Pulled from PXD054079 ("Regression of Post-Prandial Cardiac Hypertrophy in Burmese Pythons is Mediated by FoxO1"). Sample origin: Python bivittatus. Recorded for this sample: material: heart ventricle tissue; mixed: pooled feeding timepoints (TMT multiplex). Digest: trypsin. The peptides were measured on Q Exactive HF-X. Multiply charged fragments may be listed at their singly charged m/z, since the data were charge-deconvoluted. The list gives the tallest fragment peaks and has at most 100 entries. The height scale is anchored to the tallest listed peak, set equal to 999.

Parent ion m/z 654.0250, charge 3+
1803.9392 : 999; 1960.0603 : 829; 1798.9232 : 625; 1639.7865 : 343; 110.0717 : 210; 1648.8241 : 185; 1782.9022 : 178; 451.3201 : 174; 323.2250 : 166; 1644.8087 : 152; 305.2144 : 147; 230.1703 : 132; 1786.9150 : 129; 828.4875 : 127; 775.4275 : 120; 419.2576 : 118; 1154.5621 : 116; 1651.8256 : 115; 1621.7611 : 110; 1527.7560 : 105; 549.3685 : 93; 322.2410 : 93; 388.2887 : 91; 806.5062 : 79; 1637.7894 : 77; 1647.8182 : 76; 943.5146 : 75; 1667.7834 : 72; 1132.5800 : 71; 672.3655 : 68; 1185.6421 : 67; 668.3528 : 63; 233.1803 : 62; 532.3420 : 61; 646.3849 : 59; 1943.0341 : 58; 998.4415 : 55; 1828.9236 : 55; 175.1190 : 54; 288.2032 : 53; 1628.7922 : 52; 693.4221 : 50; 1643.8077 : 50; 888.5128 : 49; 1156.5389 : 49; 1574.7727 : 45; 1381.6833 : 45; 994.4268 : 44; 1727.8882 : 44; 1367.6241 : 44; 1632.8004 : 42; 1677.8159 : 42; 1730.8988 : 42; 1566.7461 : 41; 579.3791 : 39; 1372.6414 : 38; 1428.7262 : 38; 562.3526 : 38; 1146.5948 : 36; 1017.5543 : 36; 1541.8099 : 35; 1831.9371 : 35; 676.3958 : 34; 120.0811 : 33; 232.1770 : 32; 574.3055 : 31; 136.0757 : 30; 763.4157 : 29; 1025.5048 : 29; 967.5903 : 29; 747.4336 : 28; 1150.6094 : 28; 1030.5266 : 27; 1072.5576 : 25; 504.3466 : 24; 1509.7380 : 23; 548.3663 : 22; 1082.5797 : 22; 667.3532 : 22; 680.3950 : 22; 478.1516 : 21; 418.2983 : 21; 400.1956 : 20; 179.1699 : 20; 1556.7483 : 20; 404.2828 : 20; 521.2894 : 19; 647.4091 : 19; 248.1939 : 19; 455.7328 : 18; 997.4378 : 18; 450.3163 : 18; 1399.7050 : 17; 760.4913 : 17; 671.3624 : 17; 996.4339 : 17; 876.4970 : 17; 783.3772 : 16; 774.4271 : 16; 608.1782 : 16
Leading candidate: [+304.2071]-NINEIEDLNQK[+304.2071] plus a sodium ion in place of a proton (+21.982 Da), site not determined
Chance of being right: 0.90
Other contenders: none
Protein's organism: Python bivittatus
Peaks accounted for: {"451.32": "y1", "579.38": "y2", "693.42": "y3", "806.51": "y4", "943.51": "y5", "1072.56": "y6", "1185.64": "y7", "1428.73": "y9", "1541.81": "y10", "419.26": "b1", "532.34": "b2", "646.38": "b3", "775.43": "b4", "888.51": "b5", "1017.55": "b6", "1154.56": "b7", "1381.68": "b9", "1509.74": "b10", "562.35": "y2-NH3", "676.40": "y3-NH3", "504.35": "a2", "747.43": "a4", "1960.06": "precursor", "305.21": "intact tag"}